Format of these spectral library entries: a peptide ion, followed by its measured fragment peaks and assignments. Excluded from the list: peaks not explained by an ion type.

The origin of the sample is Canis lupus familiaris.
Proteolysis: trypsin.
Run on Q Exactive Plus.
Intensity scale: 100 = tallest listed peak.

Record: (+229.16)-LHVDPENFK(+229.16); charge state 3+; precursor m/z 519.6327
mass=863.482, height=18 <y5>
mass=766.429, height=17 <y4>
mass=749.406, height=11 <y4-NH3>
mass=748.419, height=7 <y4-H2O>
mass=694.410, height=64 <b4>
mass=637.387, height=43 <y3>
mass=620.361, height=7 <y3-NH3>
mass=579.382, height=15 <b3>
mass=551.388, height=4 <a3>
mass=523.344, height=33 <y2>
mass=480.313, height=82 <b2>
mass=460.758, height=4 <b6²⁺>
mass=452.317, height=13 <a2>
mass=432.243, height=8 <y5²⁺>
mass=423.732, height=7 <y5-NH3²⁺>
mass=423.241, height=4 <y5-H2O²⁺>
mass=376.275, height=77 <y1>
mass=352.161, height=6 <internal HVD>
mass=347.708, height=86 <b4²⁺>
mass=343.254, height=52 <b1>
mass=341.145, height=11 <internal PEN>
mass=315.259, height=21 <a1>
mass=290.193, height=6 <b3²⁺>
mass=240.660, height=33 <b2²⁺>
mass=230.170, height=92 <cleaved tag>
mass=120.081, height=42 <immonium F>
mass=110.072, height=100 <immonium H>
mass=102.055, height=8 <immonium E>
Posterior probability: 99%

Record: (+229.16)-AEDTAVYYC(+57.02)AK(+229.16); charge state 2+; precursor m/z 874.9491
mass=1448.688, height=5 <y10>
mass=1373.609, height=3 <b10>
mass=1319.648, height=7 <y9>
mass=1302.588, height=5 <b9>
mass=1204.620, height=14 <y8>
mass=1142.562, height=8 <b8>
mass=1103.574, height=8 <y7>
mass=1032.537, height=7 <y6>
mass=979.493, height=21 <b7>
mass=951.503, height=5 <a7>
mass=933.475, height=25 <y5>
mass=816.428, height=35 <b6>
mass=788.435, height=8 <a6>
mass=770.409, height=18 <y4>
mass=717.361, height=37 <b5>
mass=689.367, height=11 <a5>
mass=646.325, height=23 <b4>
mass=607.342, height=15 <y3>
mass=545.276, height=49 <b3>
mass=447.313, height=18 <y2>
mass=430.247, height=13 <b2>
mass=402.257, height=9 <a2>
mass=376.275, height=36 <y1>
mass=301.207, height=22 <b1>
mass=273.212, height=15 <a1>
mass=272.161, height=2 <internal TAV>
mass=230.170, height=100 <cleaved tag>
mass=136.076, height=13 <immonium Y>
mass=133.043, height=3 <immonium C(cam)>
Posterior probability: 99%